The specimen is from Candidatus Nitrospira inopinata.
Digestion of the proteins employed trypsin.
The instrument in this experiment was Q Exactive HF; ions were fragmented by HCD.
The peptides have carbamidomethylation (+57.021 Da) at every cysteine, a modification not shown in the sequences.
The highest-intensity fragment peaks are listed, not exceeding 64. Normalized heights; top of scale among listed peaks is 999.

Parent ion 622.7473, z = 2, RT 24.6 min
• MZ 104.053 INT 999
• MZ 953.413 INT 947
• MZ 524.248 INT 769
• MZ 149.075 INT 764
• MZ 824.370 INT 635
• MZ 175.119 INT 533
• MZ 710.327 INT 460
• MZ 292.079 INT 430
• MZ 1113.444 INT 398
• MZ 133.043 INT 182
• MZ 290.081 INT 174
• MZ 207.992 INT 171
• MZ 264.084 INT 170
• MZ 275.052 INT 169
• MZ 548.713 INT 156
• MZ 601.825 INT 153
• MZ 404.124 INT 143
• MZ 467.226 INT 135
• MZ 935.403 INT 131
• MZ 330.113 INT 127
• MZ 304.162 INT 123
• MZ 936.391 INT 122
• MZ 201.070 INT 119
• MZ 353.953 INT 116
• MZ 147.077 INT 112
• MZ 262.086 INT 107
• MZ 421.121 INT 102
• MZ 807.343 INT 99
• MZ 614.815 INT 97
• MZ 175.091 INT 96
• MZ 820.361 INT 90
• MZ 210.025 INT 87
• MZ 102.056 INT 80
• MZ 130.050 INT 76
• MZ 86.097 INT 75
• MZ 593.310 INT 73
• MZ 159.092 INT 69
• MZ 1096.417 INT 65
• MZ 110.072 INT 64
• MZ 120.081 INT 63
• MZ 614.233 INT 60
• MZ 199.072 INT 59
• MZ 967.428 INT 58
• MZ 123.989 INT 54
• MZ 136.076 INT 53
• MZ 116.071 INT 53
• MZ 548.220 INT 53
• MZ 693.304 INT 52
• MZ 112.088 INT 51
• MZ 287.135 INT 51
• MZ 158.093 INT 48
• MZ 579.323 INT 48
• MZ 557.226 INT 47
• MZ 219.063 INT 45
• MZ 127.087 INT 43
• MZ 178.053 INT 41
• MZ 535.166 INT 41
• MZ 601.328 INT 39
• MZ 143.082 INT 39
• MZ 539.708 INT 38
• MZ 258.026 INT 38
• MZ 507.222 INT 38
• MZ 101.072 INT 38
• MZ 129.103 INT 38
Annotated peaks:
ion	m/z
y1 +R	175.119
y2 +E	304.162
y3 +Y	467.226
y4 +G	524.248
y5 +W	710.327
y6 +N	824.370
y7 +E	953.413
y8 +C	1113.444
y8^2	557.226
b2 +MC	292.079
b3 +E	421.121
b4 +N	535.166
y1-NH3	158.093
y2-NH3	287.135
y4-NH3	507.222
y5-NH3	693.304
y6-NH3	807.343
y7-H2O	935.403
y7-NH3	936.391
y8-NH3	1096.417
y8-H2O^2	548.220
y8-NH3^2	548.713
a2	264.084
prec-NH3^2	614.233
int. CE-CO	262.086
int. CE	290.081
int. CEN	404.124
immonium E	102.056
immonium M	104.053
immonium R-NH3	112.088
immonium C(cam)	133.043
immonium Y	136.076
immonium W	159.092
Suggested sequence: MCENWGYER (very high)
Modifications: only the fixed ones
Chemical formula: C52H73N15O17S2
Share of listed intensity explained: 71%
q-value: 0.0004
Protein match: Bacterioferritin (bfr, A0A0S4KQW1)
Protein positions: 31-39
Observed mass: 1243.480 Da
Stretches of unproven order: none